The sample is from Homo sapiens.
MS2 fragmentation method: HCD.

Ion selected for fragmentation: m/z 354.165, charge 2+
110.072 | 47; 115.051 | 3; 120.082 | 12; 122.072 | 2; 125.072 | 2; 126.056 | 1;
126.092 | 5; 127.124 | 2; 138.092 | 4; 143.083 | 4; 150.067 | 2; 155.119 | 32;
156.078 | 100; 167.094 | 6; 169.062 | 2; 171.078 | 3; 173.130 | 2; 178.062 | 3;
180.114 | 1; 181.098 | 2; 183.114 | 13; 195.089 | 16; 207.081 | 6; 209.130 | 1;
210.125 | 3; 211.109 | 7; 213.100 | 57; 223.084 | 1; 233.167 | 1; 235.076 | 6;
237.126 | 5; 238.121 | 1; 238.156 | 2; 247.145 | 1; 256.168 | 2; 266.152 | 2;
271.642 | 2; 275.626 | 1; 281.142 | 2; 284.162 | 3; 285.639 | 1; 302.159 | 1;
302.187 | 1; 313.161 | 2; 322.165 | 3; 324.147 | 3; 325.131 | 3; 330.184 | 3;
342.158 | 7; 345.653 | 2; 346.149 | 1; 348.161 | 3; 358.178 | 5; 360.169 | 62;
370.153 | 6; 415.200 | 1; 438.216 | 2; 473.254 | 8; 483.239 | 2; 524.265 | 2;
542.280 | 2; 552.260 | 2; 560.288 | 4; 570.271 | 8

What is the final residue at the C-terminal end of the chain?
The residue is histidine (H).

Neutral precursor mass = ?
That works out to 706.315 Da: (m/z − 1.00728) × 2.

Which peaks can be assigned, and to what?
110.07 Imm-H | 120.08 Imm-F | 156.08 y1 | 171.08 b2-CH4SO | 195.09 y2-H2O | 207.08 a2 | 213.10 y2 | 235.08 b2 | 271.64 y5-H2O++ | 284.16 b3-CH4SO | 322.17 precursor-CH4SO++ | 342.16 y3-H2O | 345.65 precursor-NH3++ | 348.16 b3 | 360.17 y3 | 473.25 y4 | 542.28 y5-H2O | 560.29 y5

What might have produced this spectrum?
M(ox)SIFGH 0.98

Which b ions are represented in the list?
b2 and b3.

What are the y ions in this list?
y1, y2, y3, y4 and y5.

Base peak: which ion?
m/z 156.078 is y1: the last residue (H), charge 1+.

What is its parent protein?
S-formylglutathione hydrolase (ESD, P10768), residues 143 to 148 (shared; other genes: 1).